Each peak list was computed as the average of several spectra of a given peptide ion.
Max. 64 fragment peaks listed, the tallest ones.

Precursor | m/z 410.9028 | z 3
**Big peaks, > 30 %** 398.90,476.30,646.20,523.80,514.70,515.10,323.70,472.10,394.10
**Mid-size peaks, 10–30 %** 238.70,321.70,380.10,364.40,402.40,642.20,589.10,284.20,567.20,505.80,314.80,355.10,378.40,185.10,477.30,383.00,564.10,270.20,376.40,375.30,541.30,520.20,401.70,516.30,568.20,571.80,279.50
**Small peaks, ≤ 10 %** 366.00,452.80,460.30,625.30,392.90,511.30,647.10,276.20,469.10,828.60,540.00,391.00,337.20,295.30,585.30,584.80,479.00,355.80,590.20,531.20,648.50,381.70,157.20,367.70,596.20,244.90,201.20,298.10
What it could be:
* ALAESIGITVEK, 99%
Modified residues: none | Chemical formula: C54H95N13O19 | Monoisotopic mass: 1229.6867 Da | Matched intensity: 47% | Cleavages seen: 7 of 11 | Residues whose order the peaks leave open: A1-L2, A3-S5, E11-K12
Annotation: 185.10 is b2, 238.70 is y4^2, 276.20 is y2, 284.20 is b6-H2O^2, 295.30 is y5^2, 321.70 is b7^2, 323.70 is y6^2, 375.30 is y3, 378.40 is b8^2, 380.10 is y7^2, 469.10 is b10-H2O^2, 472.10 is b5, 476.30 is y4, 477.30 is y4 M+1, 523.80 is y10^2, 567.20 is b6-H2O, 585.30 is b6, 589.10 is y5, 590.20 is y5 M+1, 642.20 is b7, 646.20 is y6, 647.10 is y6 M+1

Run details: Derived from Escherichia coli. Dissociation method: CID. Fragment m/z values are accurate only to about 0.5.